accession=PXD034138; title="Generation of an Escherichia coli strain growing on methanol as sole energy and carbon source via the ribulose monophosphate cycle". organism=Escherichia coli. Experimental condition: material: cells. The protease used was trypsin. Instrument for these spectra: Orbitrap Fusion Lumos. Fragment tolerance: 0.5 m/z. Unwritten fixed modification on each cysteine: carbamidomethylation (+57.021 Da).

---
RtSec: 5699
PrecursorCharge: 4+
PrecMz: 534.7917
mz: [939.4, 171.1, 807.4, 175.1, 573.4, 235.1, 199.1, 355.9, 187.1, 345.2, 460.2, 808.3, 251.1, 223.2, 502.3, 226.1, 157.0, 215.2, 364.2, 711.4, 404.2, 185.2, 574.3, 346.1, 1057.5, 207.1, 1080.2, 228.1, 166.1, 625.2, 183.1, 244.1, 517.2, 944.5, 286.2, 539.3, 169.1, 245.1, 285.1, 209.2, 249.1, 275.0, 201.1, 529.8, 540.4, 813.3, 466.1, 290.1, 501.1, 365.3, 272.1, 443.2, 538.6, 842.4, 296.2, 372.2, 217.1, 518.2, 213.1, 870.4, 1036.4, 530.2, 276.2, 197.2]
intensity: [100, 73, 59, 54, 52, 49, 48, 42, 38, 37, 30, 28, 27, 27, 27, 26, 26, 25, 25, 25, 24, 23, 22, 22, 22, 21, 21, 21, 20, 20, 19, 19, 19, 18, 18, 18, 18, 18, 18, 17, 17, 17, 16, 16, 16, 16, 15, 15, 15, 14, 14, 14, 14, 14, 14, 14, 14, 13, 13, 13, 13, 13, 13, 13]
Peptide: [Carbamyl]-LSGVYEHHILHPHALLTR (confidence 0.65)
Neutral mass: 2135.138 Da
Annotation: y7 807.4, y1 175.1, y5 573.4, y6 2+ 355.9, y7 M+1 808.3, y4 502.3, b1 157.0, y7 2+ 404.2, y5 M+1 574.3, y9 1057.5, b2 244.1, y8 944.5, y9 2+ 529.8, y3-NH3 or a4 372.2